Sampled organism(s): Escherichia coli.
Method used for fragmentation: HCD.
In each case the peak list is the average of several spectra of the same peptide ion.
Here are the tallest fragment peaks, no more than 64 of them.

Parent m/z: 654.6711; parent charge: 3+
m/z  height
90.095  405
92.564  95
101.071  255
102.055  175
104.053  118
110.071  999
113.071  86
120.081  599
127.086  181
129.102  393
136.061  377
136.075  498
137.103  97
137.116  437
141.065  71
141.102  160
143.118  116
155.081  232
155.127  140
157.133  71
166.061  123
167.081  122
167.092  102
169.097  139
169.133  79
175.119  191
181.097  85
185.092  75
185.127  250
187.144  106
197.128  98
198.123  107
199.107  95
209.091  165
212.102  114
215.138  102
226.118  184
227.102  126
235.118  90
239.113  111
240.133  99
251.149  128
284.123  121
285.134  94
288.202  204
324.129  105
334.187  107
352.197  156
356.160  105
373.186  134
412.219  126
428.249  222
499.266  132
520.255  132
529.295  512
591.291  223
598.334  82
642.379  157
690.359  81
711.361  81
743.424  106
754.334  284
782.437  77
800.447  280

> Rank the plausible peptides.
ITHFVSSMGTTGTITGVSR[+10.0083]
Reliability: 99%

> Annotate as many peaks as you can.
185.13: y1
428.25: y4
529.30: y5
642.38: y6
743.42: y7
800.45: y8
215.14: b2
352.20: b3
499.27: b4
598.33: b5
782.44: y8-H2O
197.13: b2-H2O
334.19: b3-H2O
187.14: a2
104.05: imm(M)
110.07: imm(H)
120.08: imm(F)

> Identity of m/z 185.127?
The annotation at m/z 185.127 is y1, which stands for the last residue (R), charge 1+.

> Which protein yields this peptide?
Cysteine synthase B (cysM, P16703), residues 166 to 184.

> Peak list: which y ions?
y1, y4, y5, y6, y7 and y8.

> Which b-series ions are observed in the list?
b2, b3, b4 and b5.